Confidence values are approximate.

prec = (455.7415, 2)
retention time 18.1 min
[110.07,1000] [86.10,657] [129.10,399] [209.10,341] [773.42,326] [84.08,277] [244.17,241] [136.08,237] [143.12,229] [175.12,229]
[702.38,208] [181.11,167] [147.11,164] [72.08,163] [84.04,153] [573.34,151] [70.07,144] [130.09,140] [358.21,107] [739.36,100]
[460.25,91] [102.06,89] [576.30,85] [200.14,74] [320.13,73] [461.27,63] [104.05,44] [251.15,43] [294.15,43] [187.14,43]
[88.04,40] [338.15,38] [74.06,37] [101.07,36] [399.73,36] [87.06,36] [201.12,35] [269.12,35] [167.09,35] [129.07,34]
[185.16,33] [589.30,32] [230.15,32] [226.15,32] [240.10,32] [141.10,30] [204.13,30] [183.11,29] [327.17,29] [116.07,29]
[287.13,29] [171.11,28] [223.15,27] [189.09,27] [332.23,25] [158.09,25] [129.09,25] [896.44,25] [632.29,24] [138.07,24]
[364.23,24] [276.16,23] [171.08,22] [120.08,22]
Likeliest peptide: HAEIGVER [0.99]
Mods: none | Elemental formula: C38H63N13O13 | Monoisotopic mass: 909.4668 Da | Precursor mass error: +1.8 ppm | Explained intensity: 56% | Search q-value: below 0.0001 | Protein's organism: Mytilus edulis | Measured neutral mass: 909.468 Da | Order not fixed by the main ion series: G5-E7
Labelled peaks:
[110.07,1000] [H immonium] [86.10,657] [L/I immonium] [129.10,399] [?] [209.10,341] [b2] [773.42,326] [y7] [84.08,277] [?] [244.17,241] [?] [136.08,237] [?] [143.12,229] [internal IG-28] [175.12,229] [y1]
[702.38,208] [y6] [181.11,167] [a2] [147.11,164] [?] [72.08,163] [V immonium] [84.04,153] [E-18 immonium] [573.34,151] [y5] [70.07,144] [?] [130.09,140] [?] [358.21,107] [?] [739.36,100] [?]
[460.25,91] [y4] [102.06,89] [E immonium] [576.30,85] [?] [200.14,74] [?] [320.13,73] [b3-18] [461.27,63] [?] [104.05,44] [?] [251.15,43] [?] [294.15,43] [?] [187.14,43] [?]
[88.04,40] [?] [338.15,38] [b3] [74.06,37] [?] [101.07,36] [?] [399.73,36] [?] [87.06,36] [?] [201.12,35] [?] [269.12,35] [?] [167.09,35] [?] [129.07,34] [?]
[185.16,33] [?] [589.30,32] [?] [230.15,32] [?] [226.15,32] [?] [240.10,32] [?] [141.10,30] [?] [204.13,30] [?] [183.11,29] [?] [327.17,29] [?] [116.07,29] [?]
[287.13,29] [y2-17] [171.11,28] [internal IG] [223.15,27] [?] [189.09,27] [?] [332.23,25] [?] [158.09,25] [y1-17] [129.09,25] [?] [896.44,25] [?] [632.29,24] [?] [138.07,24] [?]
[364.23,24] [?] [276.16,23] [?] [171.08,22] [?] [120.08,22] [?]

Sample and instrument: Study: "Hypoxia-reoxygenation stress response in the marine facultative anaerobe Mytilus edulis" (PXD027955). The sample derives from Mytilus edulis. Sample conditions: material: digestive gland mitochondria; extract: phosphoprotein enrichment; treatment: normoxic control. Protease used: trypsin. Acquisition was done on Q Exactive.